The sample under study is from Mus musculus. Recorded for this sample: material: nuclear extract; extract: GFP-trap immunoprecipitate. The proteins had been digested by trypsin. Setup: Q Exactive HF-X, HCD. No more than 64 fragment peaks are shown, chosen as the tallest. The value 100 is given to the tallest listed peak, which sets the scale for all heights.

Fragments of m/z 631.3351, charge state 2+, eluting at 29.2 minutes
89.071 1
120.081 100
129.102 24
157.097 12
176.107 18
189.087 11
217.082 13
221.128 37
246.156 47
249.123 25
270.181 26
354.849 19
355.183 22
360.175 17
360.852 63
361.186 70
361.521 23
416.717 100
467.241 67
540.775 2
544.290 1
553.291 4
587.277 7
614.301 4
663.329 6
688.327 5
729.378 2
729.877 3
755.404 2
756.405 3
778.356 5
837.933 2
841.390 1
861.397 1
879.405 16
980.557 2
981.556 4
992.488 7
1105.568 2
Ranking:
1) GVLLTDGSEKDK, 0.90
Mods: none
Explained intensity: 14%
From protein: SWI/SNF-related matrix-associated actin-dependent regulator of chromatin subfamily A member 4 (Smarca4, Q3TKT4)
Neutral mass: 1260.656 Da
Stretches of unproven order: G1-V2, G7-K12
Peak labels: 663.329 [y6] | 778.356 [y7 +D] | 879.405 [y8 +T] | 992.488 [y9 +L] | 1105.568 [y10 +L] | 553.291 [y10^2] | 157.097 [b2 +GV] | 270.181 [b3 +L] | 861.397 [y8-H2O] | 544.290 [y10-H2O^2] | 129.102 [a2]